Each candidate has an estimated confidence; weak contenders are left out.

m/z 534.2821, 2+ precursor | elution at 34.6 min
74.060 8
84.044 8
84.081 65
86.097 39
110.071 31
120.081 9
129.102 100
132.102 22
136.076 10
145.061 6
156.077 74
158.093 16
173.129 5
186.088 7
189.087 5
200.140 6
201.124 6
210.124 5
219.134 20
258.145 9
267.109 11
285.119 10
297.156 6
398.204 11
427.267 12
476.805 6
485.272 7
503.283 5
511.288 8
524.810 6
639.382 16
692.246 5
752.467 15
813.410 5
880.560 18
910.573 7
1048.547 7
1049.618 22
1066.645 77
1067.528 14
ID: STKSVSTTGSL 0.90
Backbone bonds with an ion: 4 of 10
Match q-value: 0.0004
Protein's organism: Homo sapiens
Fragment annotation: [(74.06, "immonium T"), (84.08, "immonium K-NH3"), (86.10, "immonium L/I"), (132.10, "y1"), (189.09, "b2"), (201.12, "y2-H2O"), (219.13, "y2"), (258.15, "y3-H2O"), (485.27, "b5-H2O"), (503.28, "b5")]
Likely co-fragmented peptide: NAKLKILEH [z=2] - y1 156.08, b2 186.09, y2 285.12, y3 398.20, b4 427.27, y4 511.29, y5 639.38, y6 752.47, y7 880.56, b8 910.57

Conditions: Species in the dataset: Homo sapiens and Human immunodeficiency virus 1. Conditions of this sample: strain: CD4.221-C*12:02; material: B lymphoblastoid cells; treatment: HIV-1 NL4-3 PolV472A infection; genotype: virus Pol V472A mutant; time: 3 days post infection; extract: HLA class I peptides (W6/32 immunoprecipitation); fraction: even fraction pool. Digestion: none; peptides measured without protease treatment. The instrument in this experiment was Q Exactive HF.